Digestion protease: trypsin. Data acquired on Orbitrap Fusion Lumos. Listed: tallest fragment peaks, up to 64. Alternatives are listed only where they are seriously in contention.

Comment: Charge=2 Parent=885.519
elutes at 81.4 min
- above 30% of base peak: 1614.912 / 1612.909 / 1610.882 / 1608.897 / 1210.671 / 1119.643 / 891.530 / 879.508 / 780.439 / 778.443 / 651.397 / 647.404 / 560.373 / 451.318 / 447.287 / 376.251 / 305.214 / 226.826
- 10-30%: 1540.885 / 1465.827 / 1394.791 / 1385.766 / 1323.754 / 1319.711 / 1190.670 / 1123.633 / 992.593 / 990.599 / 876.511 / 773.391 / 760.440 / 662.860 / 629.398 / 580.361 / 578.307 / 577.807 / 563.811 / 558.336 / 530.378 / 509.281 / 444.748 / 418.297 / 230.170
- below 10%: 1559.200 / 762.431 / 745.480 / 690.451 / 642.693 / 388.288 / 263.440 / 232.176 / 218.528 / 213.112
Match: [+304.2071]-AALSMIVEAEK[+304.2071]
Reliability: very high
Modified residues: a TMTpro tag on the N-terminus and a TMTpro tag on K11
Explained intensity: 60%
Bonds covered: 10 of 10
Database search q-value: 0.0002
Neutral mass: 1769.023 Da
Peaks accounted for:
- 451.318: y(1)
- 580.361: y(2)
- 651.397: y(3)
- 780.439: y(4)
- 879.508: y(5)
- 992.593: y(6)
- 1123.633: y(7)
- 1210.671: y(8)
- 1323.754: y(9)
- 1394.791: y(10)
- 376.251: b(1)
- 447.287: b(2)
- 560.373: b(3)
- 647.404: b(4)
- 778.443: b(5)
- 891.530: b(6)
- 990.599: b(7)
- 1119.643: b(8)
- 1190.670: b(9)
- 1319.711: b(10)
- 762.431: y(4)-H2O
- 629.398: b(4)-H2O
- 760.440: b(5)-H2O
- 876.511: precursor-H2O++
- 305.214: whole tag